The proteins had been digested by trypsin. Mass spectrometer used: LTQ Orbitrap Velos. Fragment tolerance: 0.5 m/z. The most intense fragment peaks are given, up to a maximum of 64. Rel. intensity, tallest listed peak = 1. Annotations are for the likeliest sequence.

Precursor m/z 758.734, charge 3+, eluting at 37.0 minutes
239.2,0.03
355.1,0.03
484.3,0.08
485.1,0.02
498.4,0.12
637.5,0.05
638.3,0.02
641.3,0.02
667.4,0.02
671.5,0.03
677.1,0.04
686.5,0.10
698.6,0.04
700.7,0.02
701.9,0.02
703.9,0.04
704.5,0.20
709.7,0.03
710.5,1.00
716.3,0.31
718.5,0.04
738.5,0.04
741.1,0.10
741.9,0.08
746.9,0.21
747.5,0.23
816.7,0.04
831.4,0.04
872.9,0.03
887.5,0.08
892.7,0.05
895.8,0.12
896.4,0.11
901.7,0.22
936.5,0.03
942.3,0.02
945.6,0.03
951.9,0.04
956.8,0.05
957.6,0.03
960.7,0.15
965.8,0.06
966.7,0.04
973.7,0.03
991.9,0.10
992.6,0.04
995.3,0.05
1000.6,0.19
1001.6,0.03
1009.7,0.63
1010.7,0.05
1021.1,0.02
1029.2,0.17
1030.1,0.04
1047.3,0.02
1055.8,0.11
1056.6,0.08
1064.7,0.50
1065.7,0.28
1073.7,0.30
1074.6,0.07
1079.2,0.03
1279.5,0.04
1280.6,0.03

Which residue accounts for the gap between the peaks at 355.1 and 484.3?
Observed 129.2, residue mass 129.0, matched to glutamate (E).

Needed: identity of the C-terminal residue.
K, lysine.

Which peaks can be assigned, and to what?
355.1 = y3 | 484.3 = y4 | 498.4 = y8(2+) | 637.5 = y10(2+) | 816.7 = y13(2+) | 872.9 = y14(2+) | 901.7 = y15(2+) | 1009.7 = y17(2+) | 1073.7 = y18(2+) | 716.3 = y18(3+) | 1279.5 = b11 | 718.5 = b12(2+) | 831.4 = b14(2+) | 895.8 = b15(2+) | 960.7 = b16(2+) | 1029.2 = b17(2+) | 686.5 = b17(3+) | 1064.7 = b18(2+) | 1000.6 = y17-H2O(2+) | 239.2 = b2-H2O | 1055.8 = b18-H2O(2+) | 1280.6 = b11 13C

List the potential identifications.
KQSEGLTKEYDRLLEEHAK
Estimated probability: 99%
Alternatives: nothing close

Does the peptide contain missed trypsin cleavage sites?
Total missed: 3 (after K1, K8 and R12).